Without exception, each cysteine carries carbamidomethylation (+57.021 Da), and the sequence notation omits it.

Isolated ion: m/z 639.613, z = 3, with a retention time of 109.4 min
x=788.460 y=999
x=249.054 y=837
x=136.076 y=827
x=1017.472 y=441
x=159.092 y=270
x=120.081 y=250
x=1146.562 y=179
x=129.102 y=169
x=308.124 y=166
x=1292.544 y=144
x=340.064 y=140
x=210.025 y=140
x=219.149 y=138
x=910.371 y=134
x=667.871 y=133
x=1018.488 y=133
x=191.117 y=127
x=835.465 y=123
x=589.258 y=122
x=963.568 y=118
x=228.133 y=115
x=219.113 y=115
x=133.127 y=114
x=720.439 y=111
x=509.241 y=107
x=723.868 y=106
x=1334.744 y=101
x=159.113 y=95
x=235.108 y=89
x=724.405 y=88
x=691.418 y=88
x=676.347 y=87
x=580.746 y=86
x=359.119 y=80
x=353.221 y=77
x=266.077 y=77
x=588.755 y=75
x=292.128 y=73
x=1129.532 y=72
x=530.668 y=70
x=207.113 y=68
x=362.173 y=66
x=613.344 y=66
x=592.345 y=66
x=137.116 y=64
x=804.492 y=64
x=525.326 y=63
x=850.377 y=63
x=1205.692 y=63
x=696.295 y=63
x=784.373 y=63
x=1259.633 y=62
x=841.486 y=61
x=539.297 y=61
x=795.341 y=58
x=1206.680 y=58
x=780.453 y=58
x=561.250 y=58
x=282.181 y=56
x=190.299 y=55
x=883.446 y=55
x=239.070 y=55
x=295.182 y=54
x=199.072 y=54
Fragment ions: 120.08 is imm(F); 133.13 is y1-H2O; 136.08 is imm(Y); 159.09 is imm(W); 282.18 is y2; 292.13 is GYA internal; 308.12 is b3; 353.22 is y3; 362.17 is FVD internal; 509.24 is y8++; 539.30 is y4; 580.75 is y9-NH3++; 589.26 is y9++; 676.35 is y5; 696.30 is y11++; 1017.47 is y8; 1292.54 is y10
First choice: SGYAFVDCPDEHWAMK(+4), 0.99
Modifications: a SILAC label on K16; Calculated monoisotopic mass: 1915.8171 Da; Share of listed intensity explained: 34%; Bond coverage: 9 of 15; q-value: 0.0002; From protein: Insulin-like growth factor 2 mRNA-binding protein 1 (IGF2BP1, Q9NZI8); Order not fixed by the main ion series: S1-Y3, A4-F5, P9-E11, M15-K16

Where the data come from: The sample was prepared from Homo sapiens. Experimental condition: strain: HEK293T; material: cells; extract: FLAG pull-down of PP7-tagged RNA. Digestion: trypsin. Tandem mass spectra were obtained on Orbitrap Fusion by means of HCD fragmentation.